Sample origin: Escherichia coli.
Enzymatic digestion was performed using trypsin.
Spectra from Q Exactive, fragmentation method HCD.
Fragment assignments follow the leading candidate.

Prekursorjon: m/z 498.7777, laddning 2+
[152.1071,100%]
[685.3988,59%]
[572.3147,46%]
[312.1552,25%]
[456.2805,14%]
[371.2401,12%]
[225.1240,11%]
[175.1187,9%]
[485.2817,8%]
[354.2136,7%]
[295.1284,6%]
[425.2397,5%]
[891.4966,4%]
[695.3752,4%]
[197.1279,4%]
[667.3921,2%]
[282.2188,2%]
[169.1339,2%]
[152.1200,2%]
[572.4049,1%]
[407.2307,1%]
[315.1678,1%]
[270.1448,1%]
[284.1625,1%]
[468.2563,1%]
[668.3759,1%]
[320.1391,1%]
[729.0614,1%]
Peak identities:
175.1187	y1
371.2401	y3
485.2817	y4
572.3147	y5
685.3988	y6
312.1552	b2
425.2397	b3
354.2136	y3-NH3
468.2563	y4-NH3
667.3921	y6-H2O
668.3759	y6-NH3
295.1284	b2-NH3
407.2307	b3-H2O
284.1625	a2
169.1339	int PV-CO
197.1279	int PV
315.1678	int LSN
Best hit: DK[Crotonyl]LSNPVR 99%
Modified residues: crotonylation on K2 | Molecular formula: C43H73N13O14 | Mass error: +0.9 ppm | Intensity explained: 57% | Cleavages seen: 5 of 7 | Protein match: Phosphoglycerate kinase (pgk, Q8XD03) | Protein positions: 83-90 | Precursor neutral mass: 995.541 Da | Order not shown by the fragments: D1-K2, P6-V7